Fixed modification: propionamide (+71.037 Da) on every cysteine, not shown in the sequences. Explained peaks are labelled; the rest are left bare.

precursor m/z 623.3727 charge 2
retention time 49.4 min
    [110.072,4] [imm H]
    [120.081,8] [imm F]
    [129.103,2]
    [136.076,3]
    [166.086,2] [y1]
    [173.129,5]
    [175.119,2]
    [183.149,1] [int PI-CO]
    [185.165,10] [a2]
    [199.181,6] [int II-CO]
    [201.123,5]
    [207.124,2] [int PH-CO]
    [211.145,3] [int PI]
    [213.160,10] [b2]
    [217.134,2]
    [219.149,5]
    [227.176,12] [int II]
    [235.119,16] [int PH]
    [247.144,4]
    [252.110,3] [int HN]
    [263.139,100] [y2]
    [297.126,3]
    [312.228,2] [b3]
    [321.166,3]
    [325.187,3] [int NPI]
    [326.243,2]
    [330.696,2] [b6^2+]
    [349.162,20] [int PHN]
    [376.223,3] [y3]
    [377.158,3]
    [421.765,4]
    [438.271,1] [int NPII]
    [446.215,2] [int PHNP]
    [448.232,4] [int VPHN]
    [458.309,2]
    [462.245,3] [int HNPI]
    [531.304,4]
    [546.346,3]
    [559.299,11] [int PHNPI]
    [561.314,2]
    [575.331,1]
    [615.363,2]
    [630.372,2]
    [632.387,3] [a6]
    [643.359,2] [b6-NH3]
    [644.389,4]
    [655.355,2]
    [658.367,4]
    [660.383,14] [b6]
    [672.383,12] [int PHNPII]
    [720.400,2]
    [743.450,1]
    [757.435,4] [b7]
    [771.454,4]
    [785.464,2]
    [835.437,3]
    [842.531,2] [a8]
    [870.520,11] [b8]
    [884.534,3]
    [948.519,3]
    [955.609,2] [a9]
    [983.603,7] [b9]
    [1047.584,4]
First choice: LVVPHNPIIPF
Match confidence: 99%
Alternative assignments: none in contention
Precursor mass error: +2.2 ppm
Matched intensity: 76%
Backbone bonds with an ion: 7 of 10
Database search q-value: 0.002
Neutral mass: 1244.731 Da

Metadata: The protein sample was treated with trypsin for digestion. These spectra were measured on Q Exactive.